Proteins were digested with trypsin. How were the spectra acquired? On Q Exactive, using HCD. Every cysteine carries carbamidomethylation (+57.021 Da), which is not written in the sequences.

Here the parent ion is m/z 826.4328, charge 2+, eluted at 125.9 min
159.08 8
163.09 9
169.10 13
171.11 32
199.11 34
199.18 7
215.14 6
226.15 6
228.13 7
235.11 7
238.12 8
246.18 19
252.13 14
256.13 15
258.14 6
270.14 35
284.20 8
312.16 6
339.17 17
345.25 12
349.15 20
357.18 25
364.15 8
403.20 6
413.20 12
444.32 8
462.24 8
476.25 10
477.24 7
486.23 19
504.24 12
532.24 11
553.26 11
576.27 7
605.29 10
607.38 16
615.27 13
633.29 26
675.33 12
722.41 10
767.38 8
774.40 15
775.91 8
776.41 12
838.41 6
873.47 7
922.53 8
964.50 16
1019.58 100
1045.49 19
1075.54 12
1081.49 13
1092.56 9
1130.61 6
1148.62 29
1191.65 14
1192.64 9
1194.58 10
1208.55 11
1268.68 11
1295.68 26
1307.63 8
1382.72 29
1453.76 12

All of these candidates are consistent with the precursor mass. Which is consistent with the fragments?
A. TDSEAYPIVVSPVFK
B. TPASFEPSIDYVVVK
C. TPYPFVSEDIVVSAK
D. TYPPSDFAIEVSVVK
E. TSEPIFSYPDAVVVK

B, namely TPASFEPSIDYVVVK.

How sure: confident, 99%
Fragment assignments:
* 159.08 = internal AS
* 169.10 = internal PA
* 171.11 = a2
* 199.11 = b2
* 235.11 = internal SF
* 238.12 = internal PAS-18
* 246.18 = y2
* 252.13 = b3-18
* 256.13 = internal PAS
* 270.14 = b3
* 339.17 = b4-18
* 345.25 = y3
* 357.18 = b4
* 364.15 = internal SFE
* 403.20 = internal PASF
* 413.20 = internal PSID
* 444.32 = y4
* 476.25 = a5
* 486.23 = b5-18
* 504.24 = b5
* 532.24 = internal PASFE
* 605.29 = a6
* 607.38 = y5
* 615.27 = b6-18
* 633.29 = b6
* 722.41 = y6
* 767.38 = y14-17^2
* 775.91 = y14^2
* 776.41 = y14^2 isotope
* 922.53 = y8
* 1019.58 = y9
* 1045.49 = b10
* 1130.61 = y10-18
* 1148.62 = y10
* 1208.55 = b11
* 1295.68 = y11
* 1307.63 = b12
* 1382.72 = y12
* 1453.76 = y13